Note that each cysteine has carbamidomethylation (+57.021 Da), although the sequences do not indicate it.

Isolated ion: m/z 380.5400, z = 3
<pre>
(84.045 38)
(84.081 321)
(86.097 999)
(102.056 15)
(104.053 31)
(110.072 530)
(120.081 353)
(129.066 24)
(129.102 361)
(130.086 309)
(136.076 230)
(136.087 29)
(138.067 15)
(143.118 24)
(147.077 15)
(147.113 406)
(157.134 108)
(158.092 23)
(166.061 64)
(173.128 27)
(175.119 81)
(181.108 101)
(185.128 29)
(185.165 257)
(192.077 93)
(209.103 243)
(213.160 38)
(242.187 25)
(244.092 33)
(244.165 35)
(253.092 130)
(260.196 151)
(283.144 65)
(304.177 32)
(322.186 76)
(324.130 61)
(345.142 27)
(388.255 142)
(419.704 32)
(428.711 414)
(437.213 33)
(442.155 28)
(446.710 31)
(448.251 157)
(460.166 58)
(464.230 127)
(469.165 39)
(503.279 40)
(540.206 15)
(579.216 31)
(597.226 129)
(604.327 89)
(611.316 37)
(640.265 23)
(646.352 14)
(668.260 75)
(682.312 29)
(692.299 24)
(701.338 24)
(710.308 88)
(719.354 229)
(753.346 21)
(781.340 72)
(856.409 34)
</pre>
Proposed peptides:
1. VLAHDTDGALK (firm)
Modified residues: none | Molecular formula: C49H82N14O17 | Monoisotopic mass: 1138.5982 Da | Mass error: -0.1 ppm | Share of listed intensity explained: 73% | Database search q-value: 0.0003 | Observed mass: 1138.598 Da
Interpreted peaks: [(84.081, "imm K-NH3"), (86.097, "imm L/I"), (110.072, "imm H"), (129.066, "GA internal"), (129.102, "y1-H2O"), (130.086, "y1-NH3"), (147.113, "y1"), (157.134, "LA-CO internal"), (181.108, "AH-CO internal"), (185.128, "LA internal"), (185.165, "a2"), (209.103, "AH internal"), (213.160, "b2"), (242.187, "y2-H2O"), (244.092, "DGA internal"), (253.092, "HD internal"), (260.196, "y2"), (322.186, "LAH internal"), (324.130, "AHD internal"), (345.142, "TDGA internal"), (388.255, "y4"), (419.704, "y8-H2O 2+"), (428.711, "y8 2+"), (437.213, "LAHD internal"), (464.230, "y9 2+"), (469.165, "HDTD internal"), (503.279, "y5"), (604.327, "y6"), (701.338, "y7-H2O"), (719.354, "y7"), (856.409, "y8")]

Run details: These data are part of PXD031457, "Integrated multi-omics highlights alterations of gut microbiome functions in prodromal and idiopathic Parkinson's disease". The sample: organism: human gut metagenome; material: feces. Protein digestion was performed with trypsin. Spectrometer: Q Exactive HF.